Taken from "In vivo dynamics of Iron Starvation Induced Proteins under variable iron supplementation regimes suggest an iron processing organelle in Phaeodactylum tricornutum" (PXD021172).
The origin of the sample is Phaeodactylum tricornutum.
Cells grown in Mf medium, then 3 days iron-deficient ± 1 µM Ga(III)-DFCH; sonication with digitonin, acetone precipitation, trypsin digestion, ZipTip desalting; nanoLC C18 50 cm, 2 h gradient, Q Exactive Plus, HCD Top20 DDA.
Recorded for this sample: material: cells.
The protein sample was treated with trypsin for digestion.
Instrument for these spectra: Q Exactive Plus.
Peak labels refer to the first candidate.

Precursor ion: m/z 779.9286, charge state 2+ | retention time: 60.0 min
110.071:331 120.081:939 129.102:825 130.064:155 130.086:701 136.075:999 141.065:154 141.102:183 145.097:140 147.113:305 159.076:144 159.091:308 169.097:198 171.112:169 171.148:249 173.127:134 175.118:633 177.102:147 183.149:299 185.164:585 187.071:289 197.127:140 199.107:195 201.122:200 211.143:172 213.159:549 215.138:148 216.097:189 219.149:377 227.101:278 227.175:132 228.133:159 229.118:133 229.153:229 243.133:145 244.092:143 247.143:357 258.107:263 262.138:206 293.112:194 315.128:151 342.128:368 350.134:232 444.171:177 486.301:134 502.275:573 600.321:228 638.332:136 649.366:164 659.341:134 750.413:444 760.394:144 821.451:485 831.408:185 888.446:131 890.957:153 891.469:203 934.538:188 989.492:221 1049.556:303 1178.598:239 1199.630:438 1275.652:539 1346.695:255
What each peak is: 136.075 -> immonium Y, 175.118 -> y1, 185.164 -> a2, 213.159 -> b2, 342.128 -> int PED, 486.301 -> y4, 638.332 -> y11++, 649.366 -> y5, 750.413 -> y6, 821.451 -> y7, 934.538 -> y8, 1049.556 -> y9, 1178.598 -> y10, 1275.652 -> y11, 1346.695 -> y12
Potential peptides:
* LVAPEDLATYTPLR, probability 99%
Mods: none; Chemical formula: C71H115N17O22; Precursor mass error: +1.5 ppm; Backbone bonds with an ion: 10 of 13; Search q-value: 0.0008; Species: Phaeodactylum tricornutum; Precursor neutral mass: 1557.843 Da; Order not shown by the fragments: L1-V2, T11-L13